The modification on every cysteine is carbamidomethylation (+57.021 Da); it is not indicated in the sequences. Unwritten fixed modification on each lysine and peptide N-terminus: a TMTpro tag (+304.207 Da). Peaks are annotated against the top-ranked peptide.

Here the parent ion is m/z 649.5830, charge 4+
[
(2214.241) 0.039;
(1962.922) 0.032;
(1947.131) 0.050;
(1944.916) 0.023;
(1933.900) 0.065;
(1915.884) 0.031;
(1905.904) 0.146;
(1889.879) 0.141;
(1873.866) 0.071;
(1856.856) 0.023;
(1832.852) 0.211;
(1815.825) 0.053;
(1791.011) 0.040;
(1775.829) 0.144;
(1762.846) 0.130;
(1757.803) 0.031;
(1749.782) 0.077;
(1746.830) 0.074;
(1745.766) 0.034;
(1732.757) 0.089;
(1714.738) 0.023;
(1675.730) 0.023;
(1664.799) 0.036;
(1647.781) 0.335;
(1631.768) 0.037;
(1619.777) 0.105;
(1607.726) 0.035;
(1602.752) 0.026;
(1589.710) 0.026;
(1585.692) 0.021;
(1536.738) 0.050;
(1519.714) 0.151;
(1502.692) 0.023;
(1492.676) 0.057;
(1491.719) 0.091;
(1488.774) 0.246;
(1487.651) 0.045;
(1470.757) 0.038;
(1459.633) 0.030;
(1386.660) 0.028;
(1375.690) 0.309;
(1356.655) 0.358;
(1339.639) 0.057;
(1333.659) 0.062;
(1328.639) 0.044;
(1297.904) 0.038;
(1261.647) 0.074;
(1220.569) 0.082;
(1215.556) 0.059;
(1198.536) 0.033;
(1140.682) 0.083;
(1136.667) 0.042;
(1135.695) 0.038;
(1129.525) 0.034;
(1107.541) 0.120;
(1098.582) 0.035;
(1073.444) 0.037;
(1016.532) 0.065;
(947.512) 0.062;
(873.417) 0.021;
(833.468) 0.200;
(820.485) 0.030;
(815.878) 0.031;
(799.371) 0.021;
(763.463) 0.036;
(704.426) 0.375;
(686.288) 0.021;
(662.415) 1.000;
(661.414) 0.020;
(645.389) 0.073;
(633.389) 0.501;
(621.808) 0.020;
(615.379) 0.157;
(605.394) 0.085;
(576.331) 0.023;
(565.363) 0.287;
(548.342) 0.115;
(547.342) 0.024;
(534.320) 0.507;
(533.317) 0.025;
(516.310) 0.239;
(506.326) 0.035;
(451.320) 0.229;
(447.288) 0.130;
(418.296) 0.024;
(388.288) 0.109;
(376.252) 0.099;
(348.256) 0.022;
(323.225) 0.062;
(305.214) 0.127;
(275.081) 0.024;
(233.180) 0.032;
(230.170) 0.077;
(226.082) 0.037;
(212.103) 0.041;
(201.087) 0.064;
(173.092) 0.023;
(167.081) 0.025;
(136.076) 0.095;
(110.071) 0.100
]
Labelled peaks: none
Call: no reliable match
Observed mass: 2594.303 Da

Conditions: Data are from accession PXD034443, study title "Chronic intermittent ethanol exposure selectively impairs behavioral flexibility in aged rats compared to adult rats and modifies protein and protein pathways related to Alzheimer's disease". The sample material stems from Rattus norvegicus. Sample details: material: hippocampus; time: young adult (8 weeks old at start); tmt mix: ethanol gavage and water gavage rats; fraction: 24. Peptides were generated by digestion with trypsin. Data were collected on Q Exactive HF.